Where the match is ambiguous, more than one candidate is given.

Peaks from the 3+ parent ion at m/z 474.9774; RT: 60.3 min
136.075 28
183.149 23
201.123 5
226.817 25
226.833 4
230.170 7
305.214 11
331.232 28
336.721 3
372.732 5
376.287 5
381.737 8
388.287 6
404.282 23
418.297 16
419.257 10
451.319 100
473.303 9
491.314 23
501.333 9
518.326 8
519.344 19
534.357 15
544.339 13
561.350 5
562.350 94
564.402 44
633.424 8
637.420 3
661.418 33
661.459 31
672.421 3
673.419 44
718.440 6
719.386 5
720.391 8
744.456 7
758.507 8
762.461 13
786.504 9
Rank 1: [TMTpro]-VSAVTPIK[TMTpro] 0.99
Elemental formula: C53[13C]14H117N11[15N]4O17
Share of listed intensity explained: 64%
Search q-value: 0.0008
Source protein: Polysaccharide chain length determinant N-terminal domain-containing protein (Bd3280, Q6MI89)
Protein positions: 165-172
Species: Bdellovibrio bacteriovorus
Marked peaks: 451.319 = y1; 564.402 = y2; 661.459 = y3; 331.232 = y3++; 404.282 = b1; 491.314 = b2; 562.350 = b3; 661.418 = b4; 762.461 = b5; 473.303 = b2-H2O; 544.339 = b3-H2O; 744.456 = b5-H2O; 376.287 = a1; 534.357 = a3; 633.424 = a4; 201.123 = int(VT); 305.214 = intact tag

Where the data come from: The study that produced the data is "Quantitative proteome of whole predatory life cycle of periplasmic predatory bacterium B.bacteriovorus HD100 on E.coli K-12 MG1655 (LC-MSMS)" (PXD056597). The origin of the sample is Bdellovibrio bacteriovorus HD100. Experimental condition: strain: HD100 and K-12 MG1655; material: cell pellet; genotype: wild type; medium: Ca/HEPES buffer. The protease here was trypsin. For these measurements the instrument was Orbitrap Fusion Lumos.